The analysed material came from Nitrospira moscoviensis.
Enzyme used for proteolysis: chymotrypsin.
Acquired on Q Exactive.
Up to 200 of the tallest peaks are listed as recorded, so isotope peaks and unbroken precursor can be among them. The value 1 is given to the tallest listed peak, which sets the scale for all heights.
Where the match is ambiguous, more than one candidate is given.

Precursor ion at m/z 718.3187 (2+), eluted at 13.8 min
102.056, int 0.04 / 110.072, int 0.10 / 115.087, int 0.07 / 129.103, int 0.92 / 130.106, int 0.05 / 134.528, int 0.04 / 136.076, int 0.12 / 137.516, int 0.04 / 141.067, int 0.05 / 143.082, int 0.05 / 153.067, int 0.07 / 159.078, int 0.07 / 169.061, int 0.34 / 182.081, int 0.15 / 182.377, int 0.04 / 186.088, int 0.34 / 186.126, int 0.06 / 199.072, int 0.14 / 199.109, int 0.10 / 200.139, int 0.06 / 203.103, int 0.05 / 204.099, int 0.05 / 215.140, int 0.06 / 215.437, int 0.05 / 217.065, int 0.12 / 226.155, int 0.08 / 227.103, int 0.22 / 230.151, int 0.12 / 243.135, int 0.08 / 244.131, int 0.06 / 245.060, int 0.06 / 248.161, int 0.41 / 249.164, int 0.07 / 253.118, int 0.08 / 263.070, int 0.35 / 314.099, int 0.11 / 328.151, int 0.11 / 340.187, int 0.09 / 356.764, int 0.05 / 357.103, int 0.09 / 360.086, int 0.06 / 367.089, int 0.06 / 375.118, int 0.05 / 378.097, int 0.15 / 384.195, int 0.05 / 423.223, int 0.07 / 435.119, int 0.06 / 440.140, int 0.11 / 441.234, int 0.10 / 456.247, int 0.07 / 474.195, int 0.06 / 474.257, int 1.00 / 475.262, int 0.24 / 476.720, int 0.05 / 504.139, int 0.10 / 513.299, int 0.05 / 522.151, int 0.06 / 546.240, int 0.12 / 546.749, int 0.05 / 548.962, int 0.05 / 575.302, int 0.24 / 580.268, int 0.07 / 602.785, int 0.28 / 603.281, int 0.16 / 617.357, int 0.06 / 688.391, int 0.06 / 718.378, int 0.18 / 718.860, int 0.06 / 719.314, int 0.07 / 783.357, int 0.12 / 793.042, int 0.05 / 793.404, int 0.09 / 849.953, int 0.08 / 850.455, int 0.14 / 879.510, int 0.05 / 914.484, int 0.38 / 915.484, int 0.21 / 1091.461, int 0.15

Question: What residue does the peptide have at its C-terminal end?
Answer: Lysine (K)

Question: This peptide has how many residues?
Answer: A total of 13 residues.

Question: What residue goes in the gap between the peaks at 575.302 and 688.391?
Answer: The separation is 113.089, consistent with leucine or isoleucine (L/I) at residue mass 113.084.

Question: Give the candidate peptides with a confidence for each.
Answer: M[Oxidation]DDGSPELTPETK [99%]

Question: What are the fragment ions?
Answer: 102.056 -> imm(E) | 129.103 -> y(1)-H2O | 130.106 -> y(1)-H2O isotope | 199.072 -> b(2)-CH4SO | 230.151 -> y(2)-H2O | 245.060 -> b(2)-H2O | 248.161 -> y(2) | 249.164 -> y(2) isotope | 263.070 -> b(2) | 314.099 -> b(3)-CH4SO | 328.151 -> int TPE | 340.187 -> int PEL | 360.086 -> b(3)-H2O | 375.118 -> int DDGS | 378.097 -> b(3) | 435.119 -> b(4) | 441.234 -> int PELT | 456.247 -> y(4)-H2O | 474.257 -> y(4) | 475.262 -> y(4) isotope | 504.139 -> b(5)-H2O | 522.151 -> b(5) | 575.302 -> y(5) | 688.391 -> y(6) | 914.484 -> y(8) | 915.484 -> y(8) isotope

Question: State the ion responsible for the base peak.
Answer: m/z 474.257 is identified as y(4), representing the last 4 residues (PETK), charge 1+.

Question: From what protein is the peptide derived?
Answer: Putative Nitrite oxidoreductase, alpha subunit (NITMOv2_4033, A0A0K2GIJ5), residues 144 to 156 (other genes whose proteins hold it: 3).